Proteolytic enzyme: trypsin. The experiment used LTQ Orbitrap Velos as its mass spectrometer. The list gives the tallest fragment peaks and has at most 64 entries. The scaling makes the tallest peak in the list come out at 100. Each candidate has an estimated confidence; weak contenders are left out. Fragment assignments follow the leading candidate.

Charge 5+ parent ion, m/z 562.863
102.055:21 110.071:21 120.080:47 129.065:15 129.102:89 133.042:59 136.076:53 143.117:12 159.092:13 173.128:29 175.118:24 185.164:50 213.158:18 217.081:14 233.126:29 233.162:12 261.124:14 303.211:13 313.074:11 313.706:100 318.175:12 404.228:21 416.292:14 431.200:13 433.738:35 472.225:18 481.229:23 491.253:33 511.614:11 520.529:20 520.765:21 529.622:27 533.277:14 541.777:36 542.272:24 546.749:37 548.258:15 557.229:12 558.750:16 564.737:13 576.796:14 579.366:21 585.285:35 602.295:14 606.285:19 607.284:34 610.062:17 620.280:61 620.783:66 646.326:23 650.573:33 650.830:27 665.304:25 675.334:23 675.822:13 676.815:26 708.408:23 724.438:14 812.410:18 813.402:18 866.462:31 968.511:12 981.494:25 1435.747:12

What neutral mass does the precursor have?
Result 2809.279 Da; calc: (m/z − 1.00728) × 5.

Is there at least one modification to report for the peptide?
Yes. Mods: carbamidomethylation on C13.

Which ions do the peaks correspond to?
- y1+ +R, 175.12
- y2+ +K, 303.21
- y3+ +I, 416.29
- y4+ +Y, 579.37
- y5+ +E, 708.41
- y7+ +GT, 866.46
- y7++, 433.74
- y8+ +D, 981.49
- y8++, 491.25
- y9++ +T, 541.78
- y10++ +S, 585.29
- y11++ +C[Carbamidomethyl], 665.30
- b8++, 481.23
- b9++ +M, 546.75
- b10++ +F, 620.28
- b11++ +L, 676.82
- b8-H2O++, 472.23
- imm. E, 102.06
- imm. H, 110.07
- imm. F, 120.08
- imm. C(cam), 133.04
- imm. Y, 136.08
- b10++ 13C, 620.78

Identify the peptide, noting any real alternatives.
IPYPHDHTMFLEC[Carbamidomethyl]STDGTEYIKR - almost certain, 99%

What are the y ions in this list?
y1, y2, y3, y4, y5, y7, y8, y9, y10 and y11.